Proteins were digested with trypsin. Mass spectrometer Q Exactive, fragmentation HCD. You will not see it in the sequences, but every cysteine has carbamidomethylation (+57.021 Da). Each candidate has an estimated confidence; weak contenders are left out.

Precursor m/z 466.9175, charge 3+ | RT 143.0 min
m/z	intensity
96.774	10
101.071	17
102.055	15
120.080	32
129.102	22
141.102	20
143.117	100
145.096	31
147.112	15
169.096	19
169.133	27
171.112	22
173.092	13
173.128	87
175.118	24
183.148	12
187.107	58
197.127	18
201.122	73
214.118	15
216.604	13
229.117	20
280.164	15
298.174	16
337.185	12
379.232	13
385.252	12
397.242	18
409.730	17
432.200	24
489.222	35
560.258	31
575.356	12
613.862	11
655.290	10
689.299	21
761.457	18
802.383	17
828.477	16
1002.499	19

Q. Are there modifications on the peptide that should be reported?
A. No.

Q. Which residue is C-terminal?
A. R, arginine.

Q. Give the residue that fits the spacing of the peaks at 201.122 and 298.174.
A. The spacing comes out at 97.052. That corresponds to proline (P), residue mass 97.053.

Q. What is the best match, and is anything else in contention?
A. SIPVTLVEAGPCR - high

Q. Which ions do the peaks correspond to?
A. Imm-E (102.06), a2 (173.13), y1 (175.12), b2 (201.12), y3++ (216.60), b3-H2O (280.16), b3 (298.17), b4-H2O (379.23), b4 (397.24), y3 (432.20), y4 (489.22), y5 (560.26), y6 (689.30), y9 (1002.50)

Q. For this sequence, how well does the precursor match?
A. Error -2.2 ppm vs. calculated m/z 466.9185.

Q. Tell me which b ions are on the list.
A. b2, b3 and b4.